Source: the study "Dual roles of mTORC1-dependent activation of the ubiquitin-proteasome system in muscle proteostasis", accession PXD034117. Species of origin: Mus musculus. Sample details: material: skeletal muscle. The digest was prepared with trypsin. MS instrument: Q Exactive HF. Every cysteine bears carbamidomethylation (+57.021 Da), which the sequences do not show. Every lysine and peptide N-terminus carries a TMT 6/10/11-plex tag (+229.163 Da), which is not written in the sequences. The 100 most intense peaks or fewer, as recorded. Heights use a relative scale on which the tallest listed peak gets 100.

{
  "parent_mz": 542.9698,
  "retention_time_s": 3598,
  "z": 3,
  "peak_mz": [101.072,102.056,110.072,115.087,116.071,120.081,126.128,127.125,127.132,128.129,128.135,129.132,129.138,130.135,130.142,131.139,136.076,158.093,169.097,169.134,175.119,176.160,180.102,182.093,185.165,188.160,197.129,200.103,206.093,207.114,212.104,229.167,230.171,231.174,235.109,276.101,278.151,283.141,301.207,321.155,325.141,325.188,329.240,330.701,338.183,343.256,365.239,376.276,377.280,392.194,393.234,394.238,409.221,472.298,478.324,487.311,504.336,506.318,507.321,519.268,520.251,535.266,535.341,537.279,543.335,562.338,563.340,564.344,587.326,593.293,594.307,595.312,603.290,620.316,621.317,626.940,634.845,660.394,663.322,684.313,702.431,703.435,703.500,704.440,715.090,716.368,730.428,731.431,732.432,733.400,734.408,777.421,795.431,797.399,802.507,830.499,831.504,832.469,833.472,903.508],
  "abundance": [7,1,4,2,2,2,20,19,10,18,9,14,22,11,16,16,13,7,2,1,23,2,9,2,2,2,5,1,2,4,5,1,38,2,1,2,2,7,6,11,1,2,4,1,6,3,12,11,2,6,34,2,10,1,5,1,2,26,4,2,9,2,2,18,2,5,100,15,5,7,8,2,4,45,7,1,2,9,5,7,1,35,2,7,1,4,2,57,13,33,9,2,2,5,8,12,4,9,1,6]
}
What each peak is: 175.119 y1, 338.183 y2, 409.221 y3, 537.279 y4, 684.313 y5, 797.399 y6, 393.234 b1, 506.318 b2, 563.340 b3, 660.394 b4, 731.431 b5, 830.499 b6, 158.093 y1-17, 321.155 y2-17, 392.194 y3-17, 519.268 y4-18, 520.251 y4-17, 620.316 y5-64, 733.400 y6-64, 832.469 y7-64, 903.508 y8-64, 365.239 a1, 478.324 a2, 535.341 a3, 703.435 a5, 802.507 a6, 169.097 internal PA, 200.103 internal QA, 207.114 internal AY-28, 235.109 internal AY, 276.101 internal M(+15.99)Q, 325.188 internal GPAV, 101.072 Q immonium, 136.076 Y immonium, 230.171 whole tag, 126.128 reporter ion, 127.125 reporter ion, 127.132 reporter ion, 128.129 reporter ion, 128.135 reporter ion, 129.132 reporter ion, 129.138 reporter ion, 130.135 reporter ion, 130.142 reporter ion, 131.139 reporter ion, 231.174 whole tag iso1, 394.238 b1 iso1, 507.321 b2 iso1, 564.344 b3 iso1, 621.317 y5-64 iso1, 704.440 a5 iso1, 732.432 b5 iso1, 734.408 y6-64 iso1, 831.504 b6 iso1, 833.472 y7-64 iso1
Shortlist: {"YLGPAVLM(+15.99)QAYR": "99%"}
PTMs: oxidation on M8
Formula: C72[13C]4H120N17[15N]O19S
Precursor error: +4.5 ppm
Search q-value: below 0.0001
Protein: Succinate dehydrogenase [ubiquinone] iron-sulfur subunit, mitochondrial (Sdhb, Q9CQA3)
Taxon: Mus musculus
Stretches of unproven order: none